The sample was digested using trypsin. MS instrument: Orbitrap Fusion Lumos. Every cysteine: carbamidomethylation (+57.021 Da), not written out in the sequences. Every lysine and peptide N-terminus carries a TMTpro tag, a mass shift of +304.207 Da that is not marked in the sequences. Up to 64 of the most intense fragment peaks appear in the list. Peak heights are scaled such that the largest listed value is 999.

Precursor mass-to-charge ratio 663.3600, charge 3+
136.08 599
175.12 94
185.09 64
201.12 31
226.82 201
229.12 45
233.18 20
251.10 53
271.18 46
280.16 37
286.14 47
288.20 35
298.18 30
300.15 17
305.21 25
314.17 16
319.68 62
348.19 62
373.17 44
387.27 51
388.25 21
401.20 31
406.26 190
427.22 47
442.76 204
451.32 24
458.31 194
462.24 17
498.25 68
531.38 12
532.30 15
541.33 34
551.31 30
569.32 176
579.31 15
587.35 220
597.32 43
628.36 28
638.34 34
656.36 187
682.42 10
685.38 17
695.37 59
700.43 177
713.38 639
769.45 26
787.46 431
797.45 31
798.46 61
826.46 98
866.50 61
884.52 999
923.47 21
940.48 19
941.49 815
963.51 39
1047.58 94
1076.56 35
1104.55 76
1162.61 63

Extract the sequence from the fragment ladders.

The 3+ precursor at m/z 663.3600 corresponds to a neutral mass of 1987.058 Da.

Stepping through the y ions from the C-terminus, beginning from water plus a proton (19.018):
y1 175.12: +156.10 = R
y2 288.20: +113.08 = L/I
y3 387.27: +99.07 = V
y4 458.31: +71.04 = A
y5 587.35: +129.04 = E
y6 700.43: +113.08 = L/I
y7 787.46: +87.03 = S
y8 884.52: +97.06 = P
y9 1047.58: +163.06 = Y
y10 1162.61: +115.03 = D
Going from the last y ion to the whole peptide (MH+): 825.46 = a gap, left open

b ladder as read from the N-terminus, with a proton (1.007) as the base:
b1 406.26: +405.25 = T with the terminal +304.21
b2 569.32: +163.06 = Y
b3 656.36: +87.04 = S
b4 713.38: +57.02 = G
b5 826.46: +113.08 = L/I
b6 941.49: +115.03 = D
b7 1104.55: +163.06 = Y

The assignment is TYSGLDYPSLEAVIR, and calculation gives its mass as 1987.059 Da. The ladders do not distinguish L from I.

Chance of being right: 99%
Ions assigned: 136.08 imm Y, 175.12 y1, 185.09 int. PS, 201.12 int. SL, 229.12 int. LD, 251.10 int. YS, 271.18 y2-NH3, 280.16 int. PSL-H2O, 286.14 int. GLD, 288.20 y2, 298.18 int. PSL, 300.15 int. EAV, 305.21 tag ion, 314.17 int. LEA, 373.17 int. SGLD, 387.27 y3, 401.20 int. SLEA, 406.26 b1, 427.22 int. PSLE, 442.76 y8(2+), 458.31 y4, 498.25 int. PSLEA, 541.33 a2, 551.31 b2-H2O, 569.32 b2, 587.35 y5, 597.32 int. PSLEAV, 628.36 a3, 638.34 y11(2+), 656.36 b3, 682.42 y6-H2O, 685.38 a4, 695.37 b4-H2O, 700.43 y6, 713.38 b4, 769.45 y7-H2O, 787.46 y7, 798.46 a5, 826.46 b5, 866.50 y8-H2O, 884.52 y8, 923.47 b6-H2O, 941.49 b6, 1047.58 y9, 1076.56 a7, 1104.55 b7, 1162.61 y10